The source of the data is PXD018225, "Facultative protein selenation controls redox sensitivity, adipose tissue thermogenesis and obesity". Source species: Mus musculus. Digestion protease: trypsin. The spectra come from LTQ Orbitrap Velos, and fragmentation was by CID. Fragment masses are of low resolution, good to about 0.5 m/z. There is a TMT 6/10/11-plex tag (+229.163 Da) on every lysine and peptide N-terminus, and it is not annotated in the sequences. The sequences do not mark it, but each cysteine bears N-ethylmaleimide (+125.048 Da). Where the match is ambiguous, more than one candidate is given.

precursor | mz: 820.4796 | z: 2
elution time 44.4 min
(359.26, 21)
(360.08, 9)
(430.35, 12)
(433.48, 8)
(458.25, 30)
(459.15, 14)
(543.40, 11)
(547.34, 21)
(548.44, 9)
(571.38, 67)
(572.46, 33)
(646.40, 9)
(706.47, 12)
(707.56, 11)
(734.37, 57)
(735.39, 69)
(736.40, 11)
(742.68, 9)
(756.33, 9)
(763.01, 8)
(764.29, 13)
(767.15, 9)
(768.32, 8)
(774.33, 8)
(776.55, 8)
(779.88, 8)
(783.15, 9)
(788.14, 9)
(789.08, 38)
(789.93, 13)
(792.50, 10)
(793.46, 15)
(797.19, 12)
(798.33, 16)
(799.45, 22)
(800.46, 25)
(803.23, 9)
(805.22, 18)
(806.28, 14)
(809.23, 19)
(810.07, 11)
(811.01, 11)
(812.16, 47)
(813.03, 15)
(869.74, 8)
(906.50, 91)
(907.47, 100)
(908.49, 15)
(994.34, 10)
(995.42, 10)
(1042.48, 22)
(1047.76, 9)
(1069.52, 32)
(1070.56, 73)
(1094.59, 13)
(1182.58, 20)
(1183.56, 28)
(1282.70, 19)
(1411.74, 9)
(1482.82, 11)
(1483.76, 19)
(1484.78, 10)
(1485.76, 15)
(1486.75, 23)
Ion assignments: y2 433.48 | y3 547.34 | y4 646.40 | y6 906.50 | y7 1069.52 | y8 1182.58 | b2 458.25 | b3 571.38 | b4 734.37 | a2 430.35 | a3 543.40 | a4 706.47 | b1 or y1-17 359.26 | y3 iso1 548.44 | b3 iso1 572.46
Peptide: EVIYPYVNGK
Probability correct: 99%
Mods: only the fixed ones
Explained intensity: 32%
Bond coverage: 6 of 9
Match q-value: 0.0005
Residues the ladder does not order: E1-V2, P5-Y6, G9-K10